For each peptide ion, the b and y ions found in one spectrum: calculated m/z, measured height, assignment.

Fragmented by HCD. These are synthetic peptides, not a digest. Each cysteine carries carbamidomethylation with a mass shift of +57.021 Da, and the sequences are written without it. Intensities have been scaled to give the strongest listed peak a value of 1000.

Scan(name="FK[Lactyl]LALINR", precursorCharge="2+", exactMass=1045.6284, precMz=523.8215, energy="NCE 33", ms2=[(175.119, 651, "y1+"), (348.192, 244, "b2+"), (461.276, 81, "b3+"), (515.330, 126, "y4+"), (586.367, 406, "y5+"), (699.451, 1000, "y6+"), (899.567, 103, "y7+")])

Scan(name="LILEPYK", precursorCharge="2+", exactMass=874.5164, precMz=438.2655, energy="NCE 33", ms2=[(147.113, 252, "y1+"), (227.175, 184, "b2+"), (310.176, 187, "y2+"), (325.181, 12, "y5++"), (340.259, 9, "b3+"), (407.229, 1000, "y3+"), (536.271, 63, "y4+"), (649.356, 255, "y5+"), (762.440, 227, "y6+")])

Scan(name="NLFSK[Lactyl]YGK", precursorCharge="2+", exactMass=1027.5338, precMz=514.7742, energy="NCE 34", ms2=[(147.113, 110, "y1+"), (204.134, 142, "y2+"), (228.134, 233, "b2+"), (327.676, 9, "y5++"), (367.198, 503, "y3+"), (375.203, 113, "b3+"), (401.211, 17, "y6++"), (457.753, 8, "y7++"), (567.314, 192, "y4+"), (654.346, 562, "y5+"), (801.414, 1000, "y6+"), (914.498, 48, "y7+")])

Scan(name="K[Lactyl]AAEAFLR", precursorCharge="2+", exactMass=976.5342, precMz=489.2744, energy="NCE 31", ms2=[(175.119, 206, "y1+"), (272.160, 302, "b2+"), (288.203, 54, "y2+"), (318.179, 1, "y5++"), (343.198, 240, "b3+"), (353.698, 1, "y6++"), (435.271, 82, "y3+"), (472.240, 57, "b4+"), (506.309, 279, "y4+"), (635.351, 217, "y5+"), (690.346, 22, "b6+"), (706.388, 1000, "y6+"), (777.425, 536, "y7+"), (803.430, 13, "b7+")])

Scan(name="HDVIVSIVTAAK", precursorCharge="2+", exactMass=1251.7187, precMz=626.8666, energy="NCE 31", ms2=[(147.113, 332, "y1+"), (218.150, 202, "y2+"), (253.093, 1000, "b2+"), (289.187, 162, "y3+"), (352.162, 372, "b3+"), (382.719, 13, "b7++"), (390.235, 229, "y4+"), (432.253, 168, "b8++"), (465.246, 203, "b4+"), (482.777, 19, "b9++"), (489.303, 95, "y5+"), (564.314, 173, "b5+"), (602.387, 42, "y6+"), (651.346, 156, "b6+"), (689.419, 182, "y7+"), (764.430, 130, "b7+"), (788.488, 171, "y8+"), (863.499, 66, "b8+"), (901.572, 162, "y9+"), (964.546, 35, "b9+"), (1000.640, 200, "y10+"), (1035.583, 23, "b10+"), (1106.620, 44, "b11+"), (1115.667, 285, "y11+")])

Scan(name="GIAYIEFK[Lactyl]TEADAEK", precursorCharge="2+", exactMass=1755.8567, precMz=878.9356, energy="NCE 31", ms2=[(147.113, 178, "y1+"), (171.113, 577, "b2+"), (242.150, 1000, "b3+"), (276.155, 94, "y2+"), (347.193, 163, "y3+"), (382.177, 6, "y7++"), (405.213, 364, "b4+"), (462.219, 143, "y4+"), (482.235, 9, "y8++"), (518.297, 63, "b5+"), (533.257, 215, "y5+"), (555.769, 16, "y9++"), (647.340, 33, "b6+"), (648.330, 15, "b11++"), (662.299, 188, "y6+"), (676.833, 14, "y11++"), (763.347, 365, "y7+"), (793.883, 3, "y13++"), (794.408, 20, "b7+"), (963.463, 283, "y8+"), (994.524, 10, "b8+"), (1095.572, 4, "b9+"), (1110.531, 311, "y9+"), (1239.574, 552, "y10+"), (1352.658, 219, "y11+"), (1515.721, 35, "y12+"), (1586.758, 18, "y13+")])

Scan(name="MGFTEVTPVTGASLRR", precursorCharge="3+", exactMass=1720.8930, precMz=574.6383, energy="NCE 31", ms2=[(175.119, 482, "y1+"), (189.069, 377, "b2+"), (266.172, 10, "y4++"), (336.138, 150, "b3+"), (380.725, 68, "y7++"), (437.185, 8, "b4+"), (478.785, 277, "y9++"), (529.309, 460, "y10++"), (578.844, 725, "y11++"), (643.365, 509, "y12++"), (659.395, 3, "y6+"), (665.296, 9, "b6+"), (693.889, 1000, "y13++"), (767.423, 228, "y14++"), (774.398, 15, "b15++"), (795.934, 588, "y15++"), (956.564, 72, "y9+"), (1063.513, 10, "b10+")])

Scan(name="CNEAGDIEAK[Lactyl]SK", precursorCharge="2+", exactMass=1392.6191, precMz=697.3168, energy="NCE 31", ms2=[(147.113, 301, "y1+"), (234.145, 309, "y2+"), (275.081, 14, "b2+"), (404.123, 8, "b3+"), (434.261, 458, "y3+"), (505.298, 253, "y4+"), (532.182, 121, "b5+"), (580.748, 45, "b10++"), (617.302, 10, "y11++"), (634.341, 379, "y5+"), (747.425, 291, "y6+"), (862.452, 243, "y7+"), (919.473, 1000, "y8+"), (990.510, 580, "y9+"), (1119.553, 232, "y10+"), (1233.596, 96, "y11+")])

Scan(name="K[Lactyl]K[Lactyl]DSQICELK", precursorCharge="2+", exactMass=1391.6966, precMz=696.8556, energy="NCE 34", ms2=[(147.113, 889, "y1+"), (260.197, 713, "y2+"), (366.182, 53, "b5++"), (389.239, 336, "y3+"), (401.239, 1000, "b2+"), (516.266, 634, "b3+"), (603.298, 179, "b4+"), (731.357, 488, "b5+"), (844.441, 385, "b6+")])

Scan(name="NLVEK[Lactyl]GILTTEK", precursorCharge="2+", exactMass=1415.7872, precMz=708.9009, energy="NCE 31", ms2=[(147.113, 410, "y1+"), (228.134, 1000, "b2+"), (276.155, 65, "y2+"), (327.203, 487, "b3+"), (377.203, 120, "y3+"), (456.245, 125, "b4+"), (478.251, 311, "y4+"), (481.282, 110, "y8++"), (545.803, 23, "y9++"), (591.335, 247, "y5+"), (595.337, 40, "y10++"), (651.879, 7, "y11++"), (656.361, 75, "b5+"), (704.419, 65, "y6+"), (713.383, 34, "b6+"), (761.440, 605, "y7+"), (939.551, 9, "b8+"), (961.556, 364, "y8+"), (1040.599, 9, "b9+"), (1090.599, 529, "y9+"), (1141.646, 9, "b10+"), (1189.667, 557, "y10+")])

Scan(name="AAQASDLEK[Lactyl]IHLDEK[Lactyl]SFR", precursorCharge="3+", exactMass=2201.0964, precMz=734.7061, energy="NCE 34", ms2=[(143.081, 219, "b2+"), (175.119, 254, "y1+"), (271.140, 288, "b3+"), (322.187, 24, "y2+"), (342.177, 70, "b4+"), (409.219, 87, "y3+"), (552.278, 232, "y8++"), (608.820, 56, "y9++"), (609.336, 105, "y4+"), (708.878, 200, "y10++"), (738.378, 207, "y5+"), (773.399, 200, "y11++"), (829.941, 246, "y12++"), (853.405, 333, "y6+"), (887.455, 103, "y13++"), (930.971, 282, "y14++"), (966.489, 780, "y7+"), (1103.548, 1000, "y8+"), (1216.632, 355, "y9+"), (1416.748, 100, "y10+"), (1545.791, 54, "y11+")])

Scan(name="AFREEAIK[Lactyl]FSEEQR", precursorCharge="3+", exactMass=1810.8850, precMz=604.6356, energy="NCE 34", ms2=[(175.119, 703, "y1+"), (303.178, 265, "y2+"), (432.220, 131, "y3+"), (561.263, 181, "y4+"), (633.299, 170, "b5+"), (648.295, 737, "y5+"), (704.336, 475, "b6+"), (795.363, 1000, "y6+"), (817.420, 418, "b7+"), (995.479, 251, "y7+"), (1017.536, 203, "b8+")])